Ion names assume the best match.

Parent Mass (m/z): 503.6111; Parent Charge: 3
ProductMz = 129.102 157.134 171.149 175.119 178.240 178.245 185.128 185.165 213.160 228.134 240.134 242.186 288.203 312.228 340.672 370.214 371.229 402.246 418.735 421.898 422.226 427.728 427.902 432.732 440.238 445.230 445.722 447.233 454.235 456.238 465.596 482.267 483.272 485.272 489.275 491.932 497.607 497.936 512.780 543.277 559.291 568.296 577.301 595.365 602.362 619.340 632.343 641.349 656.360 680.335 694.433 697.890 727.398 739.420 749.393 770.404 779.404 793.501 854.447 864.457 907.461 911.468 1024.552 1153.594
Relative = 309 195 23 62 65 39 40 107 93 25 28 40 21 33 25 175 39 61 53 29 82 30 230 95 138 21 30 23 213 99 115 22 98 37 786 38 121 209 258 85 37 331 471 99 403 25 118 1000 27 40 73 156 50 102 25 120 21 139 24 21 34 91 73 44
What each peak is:
- 175.12: y1
- 288.20: y2
- 402.25: y3
- 602.36: y5
- 739.42: y6
- 370.21: y6++
- 854.45: y7
- 427.73: y7++
- 911.47: y8
- 456.24: y8++
- 1024.55: y9
- 512.78: y9++
- 1153.59: y10
- 577.30: y10++
- 641.35: y11++
- 427.90: y11+++
- 697.89: y12++
- 465.60: y12+++
- 228.13: b2
- 485.27: b4
- 770.40: b7
- 907.46: b8
- 454.24: b8++
- 447.23: y8-H2O++
- 568.30: y10-H2O++
- 632.34: y11-H2O++
- 445.23: b8-H2O++
- 445.72: b8-NH3++
- 497.61: p-H2O+++
- 497.94: p-NH3+++
- 242.19: internal IK
- 371.23: internal IKE
ID: (carb)-AIKELGDHVTNLR
Conf.: probable, 85%
Modifications: carbamylation on the N-terminus | Formula: C64H109N21O21 | Precursor error: +0.5 ppm | Intensity explained: 62% | Bond coverage: 11 of 12 | Protein: Ferritin heavy chain (FTH1, P02794) | Location: 145-157

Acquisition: Taxonomy: Homo sapiens. The sample: material: post mortem brain cortex. Proteolysis: trypsin. The mass spectrometer used was Orbitrap Fusion Lumos, with HCD as the fragmentation method.